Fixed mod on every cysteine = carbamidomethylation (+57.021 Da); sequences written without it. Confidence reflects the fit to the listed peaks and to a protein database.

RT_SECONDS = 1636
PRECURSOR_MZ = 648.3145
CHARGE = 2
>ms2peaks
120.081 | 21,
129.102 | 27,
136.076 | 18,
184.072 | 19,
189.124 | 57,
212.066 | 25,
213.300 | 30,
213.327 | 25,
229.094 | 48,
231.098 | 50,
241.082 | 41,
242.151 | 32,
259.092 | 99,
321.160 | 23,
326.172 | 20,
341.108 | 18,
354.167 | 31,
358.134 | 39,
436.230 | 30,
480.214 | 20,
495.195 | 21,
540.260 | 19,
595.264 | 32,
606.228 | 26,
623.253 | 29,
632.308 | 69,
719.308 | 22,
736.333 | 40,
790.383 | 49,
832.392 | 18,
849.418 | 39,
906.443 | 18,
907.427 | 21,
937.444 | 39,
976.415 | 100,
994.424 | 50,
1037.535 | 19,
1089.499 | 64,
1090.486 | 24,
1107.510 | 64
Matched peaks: y2 189.12, y9 1037.54, b2 259.09, b8 994.42, b9 1107.51, y8-H2O 906.44, y8-NH3 907.43, b2-H2O 241.08, b3-H2O 354.17, b8-H2O 976.42, b9-H2O 1089.50, b9-NH3 1090.49, a2 231.10, int IQ 242.15, int QNHD 495.20
ID: EEIQQNHDLIG
Probability correct: 80%
Other candidates: -

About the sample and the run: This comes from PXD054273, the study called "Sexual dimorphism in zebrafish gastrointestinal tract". Sample origin: Danio rerio. Sample conditions: material: gastrointestinal tract. The proteins underwent trypsin digestion. The instrument was Q Exactive HF, and the fragmentation method was HCD.